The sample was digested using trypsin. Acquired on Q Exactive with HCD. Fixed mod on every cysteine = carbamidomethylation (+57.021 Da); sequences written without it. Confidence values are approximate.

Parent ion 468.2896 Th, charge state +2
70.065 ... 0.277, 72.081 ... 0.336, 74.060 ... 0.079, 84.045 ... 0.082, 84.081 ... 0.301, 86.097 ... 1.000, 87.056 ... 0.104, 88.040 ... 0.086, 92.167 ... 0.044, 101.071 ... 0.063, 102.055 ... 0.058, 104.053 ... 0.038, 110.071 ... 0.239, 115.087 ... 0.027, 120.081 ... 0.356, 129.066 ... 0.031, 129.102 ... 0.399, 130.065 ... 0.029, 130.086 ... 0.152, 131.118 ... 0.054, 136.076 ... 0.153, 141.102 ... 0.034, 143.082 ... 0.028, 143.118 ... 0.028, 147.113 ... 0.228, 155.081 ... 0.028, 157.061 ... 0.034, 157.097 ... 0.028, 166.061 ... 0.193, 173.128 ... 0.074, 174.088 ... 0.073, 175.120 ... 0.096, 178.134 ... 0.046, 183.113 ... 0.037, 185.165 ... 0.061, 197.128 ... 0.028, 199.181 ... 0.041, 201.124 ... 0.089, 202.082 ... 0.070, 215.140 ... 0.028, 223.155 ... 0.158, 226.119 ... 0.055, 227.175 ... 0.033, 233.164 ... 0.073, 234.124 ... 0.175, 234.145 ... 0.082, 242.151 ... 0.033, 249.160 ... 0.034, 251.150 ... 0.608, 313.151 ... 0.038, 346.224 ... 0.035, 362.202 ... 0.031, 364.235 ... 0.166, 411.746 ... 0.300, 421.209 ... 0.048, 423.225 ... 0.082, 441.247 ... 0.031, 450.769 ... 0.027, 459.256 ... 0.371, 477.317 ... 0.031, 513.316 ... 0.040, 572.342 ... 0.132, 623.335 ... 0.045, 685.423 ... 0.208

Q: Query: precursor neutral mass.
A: From (m/z − 1.00728) × 2 we get 934.565 Da.

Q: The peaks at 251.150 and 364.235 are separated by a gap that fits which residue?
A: The gap comes to 113.085. The residue that fits is leucine or isoleucine (L/I), residue mass 113.084.

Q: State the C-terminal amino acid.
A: Lysine, symbol K.

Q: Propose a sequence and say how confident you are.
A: LHLLPGASK
Est. probability: 99%

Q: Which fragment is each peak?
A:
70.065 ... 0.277 [imm. P], 72.081 ... 0.336 [?], 74.060 ... 0.079 [?], 84.045 ... 0.082 [?], 84.081 ... 0.301 [imm. K-NH3], 86.097 ... 1.000 [imm. L/I], 87.056 ... 0.104 [?], 88.040 ... 0.086 [?], 92.167 ... 0.044 [?], 101.071 ... 0.063 [int GA-CO], 102.055 ... 0.058 [?], 104.053 ... 0.038 [?], 110.071 ... 0.239 [imm. H], 115.087 ... 0.027 [?], 120.081 ... 0.356 [?], 129.066 ... 0.031 [int GA], 129.102 ... 0.399 [y1-H2O], 130.065 ... 0.029 [?], 130.086 ... 0.152 [y1-NH3], 131.118 ... 0.054 [?], 136.076 ... 0.153 [?], 141.102 ... 0.034 [?], 143.082 ... 0.028 [?], 143.118 ... 0.028 [?], 147.113 ... 0.228 [y1], 155.081 ... 0.028 [int PG], 157.061 ... 0.034 [?], 157.097 ... 0.028 [?], 166.061 ... 0.193 [?], 173.128 ... 0.074 [?], 174.088 ... 0.073 [?], 175.120 ... 0.096 [?], 178.134 ... 0.046 [?], 183.113 ... 0.037 [?], 185.165 ... 0.061 [?], 197.128 ... 0.028 [?], 199.181 ... 0.041 [int LL-CO], 201.124 ... 0.089 [?], 202.082 ... 0.070 [?], 215.140 ... 0.028 [?], 223.155 ... 0.158 [a2], 226.119 ... 0.055 [int PGA], 227.175 ... 0.033 [int LL], 233.164 ... 0.073 [?], 234.124 ... 0.175 [?], 234.145 ... 0.082 [y2], 242.151 ... 0.033 [?], 249.160 ... 0.034 [?], 251.150 ... 0.608 [b2], 313.151 ... 0.038 [int PGAS], 346.224 ... 0.035 [b3-H2O], 362.202 ... 0.031 [y4], 364.235 ... 0.166 [b3], 411.746 ... 0.300 [y8 2+], 421.209 ... 0.048 [?], 423.225 ... 0.082 [?], 441.247 ... 0.031 [y5-H2O], 450.769 ... 0.027 [?], 459.256 ... 0.371 [y5], 477.317 ... 0.031 [b4], 513.316 ... 0.040 [?], 572.342 ... 0.132 [y6], 623.335 ... 0.045 [?], 685.423 ... 0.208 [y7]